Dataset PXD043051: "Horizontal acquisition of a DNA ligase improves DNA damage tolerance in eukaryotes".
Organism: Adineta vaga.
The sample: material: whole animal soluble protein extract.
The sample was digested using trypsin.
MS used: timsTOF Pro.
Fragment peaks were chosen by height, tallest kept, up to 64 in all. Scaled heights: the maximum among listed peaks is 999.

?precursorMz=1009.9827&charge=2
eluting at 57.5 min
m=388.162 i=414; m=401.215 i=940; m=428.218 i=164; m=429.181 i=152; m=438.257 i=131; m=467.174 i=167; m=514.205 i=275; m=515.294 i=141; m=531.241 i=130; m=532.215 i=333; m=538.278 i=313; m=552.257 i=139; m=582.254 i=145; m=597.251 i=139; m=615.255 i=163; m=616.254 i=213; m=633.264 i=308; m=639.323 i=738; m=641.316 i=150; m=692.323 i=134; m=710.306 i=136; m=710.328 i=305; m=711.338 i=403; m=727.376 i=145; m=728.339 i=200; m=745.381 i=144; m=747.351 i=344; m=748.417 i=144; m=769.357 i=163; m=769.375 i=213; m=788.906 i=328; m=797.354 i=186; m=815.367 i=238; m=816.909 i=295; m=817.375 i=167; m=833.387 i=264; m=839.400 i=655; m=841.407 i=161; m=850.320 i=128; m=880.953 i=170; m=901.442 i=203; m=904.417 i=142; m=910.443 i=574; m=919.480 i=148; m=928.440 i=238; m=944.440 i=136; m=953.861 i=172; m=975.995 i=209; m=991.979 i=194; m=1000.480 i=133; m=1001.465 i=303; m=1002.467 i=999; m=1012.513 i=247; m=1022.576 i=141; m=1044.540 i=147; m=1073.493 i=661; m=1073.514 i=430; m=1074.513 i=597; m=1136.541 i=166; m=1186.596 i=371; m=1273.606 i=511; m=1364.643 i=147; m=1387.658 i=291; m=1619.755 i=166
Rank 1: GGSWGSTLSLAYAETHPER, probability 99%
Precursor error: +0.7 ppm; Matched intensity: 46%; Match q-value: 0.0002; Neutral mass: 2017.951 Da; Peptide ends: one end was not made by the enzyme
Matched peaks: y3 = 401.215 | y4 = 538.278 | y5 = 639.323 | y7 = 839.400 | y8 = 1002.467 | y9 = 1073.493 | y10 = 1186.596 | y11 = 1273.606 | b4 = 388.162 | b6 = 532.215 | b7 = 633.264 | b9 = 833.387 | y17-NH3(2+) = 944.440 | b6-H2O = 514.205 | b7-H2O = 615.255 | b8-H2O = 728.339 | b9-H2O = 815.367 | b10-H2O = 928.440 | precursor-NH3(2+) = 1001.465